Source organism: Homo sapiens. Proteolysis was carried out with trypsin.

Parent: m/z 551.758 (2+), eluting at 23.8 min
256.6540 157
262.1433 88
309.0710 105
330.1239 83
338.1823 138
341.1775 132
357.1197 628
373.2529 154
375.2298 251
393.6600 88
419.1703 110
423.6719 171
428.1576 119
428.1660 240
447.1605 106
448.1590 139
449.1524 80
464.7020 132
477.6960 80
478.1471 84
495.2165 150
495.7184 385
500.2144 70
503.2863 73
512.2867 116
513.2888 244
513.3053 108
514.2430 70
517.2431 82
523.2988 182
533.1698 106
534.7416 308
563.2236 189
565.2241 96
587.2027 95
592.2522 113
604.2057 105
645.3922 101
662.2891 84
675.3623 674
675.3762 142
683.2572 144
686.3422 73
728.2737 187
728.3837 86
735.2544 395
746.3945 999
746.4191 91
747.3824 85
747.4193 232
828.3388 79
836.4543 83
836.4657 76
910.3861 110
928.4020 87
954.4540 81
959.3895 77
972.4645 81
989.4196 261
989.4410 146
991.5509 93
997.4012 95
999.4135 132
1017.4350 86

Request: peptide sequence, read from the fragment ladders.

Charge 2+ and m/z 551.758 put the neutral mass of the precursor at 1101.501 Da.

y ladder (C-terminus first), start = water + proton (19.018):
y(n) 375.2298: +356.2120 = a gap, left open
y(n) 512.2867: +137.0569 = H
y(n) 675.3623: +163.0756 = Y
y(n) 746.3945: +71.0322 = A
y(n) 989.4196: +243.0251 = Y(+79.97)
Between the last y ion and the whole peptide (MH+): 113.09 = L/I

b series, read from the N-terminus, starting from a proton (1.007):
b(n) 357.1197: +356.1124 = a gap, left open
b(n) 428.1576: +71.0379 = A
b(n) 728.2737: +300.1161 = possibly H + Y, or N + W
b(n) 928.4020: +200.1283 = possibly L/I + S, or T + V
What remains between the final b ion and the whole peptide (MH+, less water)? 156.10 = R

So far the sequence reads LY[Phospho]AYH[gap 200.1283]R, with masses in place of the unread parts. Leu and Ile weigh the same, so both are written L.

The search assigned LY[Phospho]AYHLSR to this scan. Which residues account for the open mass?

200.1283 Da is LS, whose residues add up to 200.116.
Peptide mass: 1101.501 Da (calculated).

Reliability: almost certain
Annotation: 256.65 y(4)++; 338.18 y(5)++; 357.12 b(2)+; 375.23 y(3)+; 428.16 b(3)+; 464.70 b(7)++; 495.22 y(7)++; 512.29 y(4)+; 675.36 y(5)+; 728.27 b(5)+; 728.38 y(6)-H2O+; 746.39 y(6)+; 910.39 b(7)-H2O+; 928.40 b(7)+; 989.42 y(7)+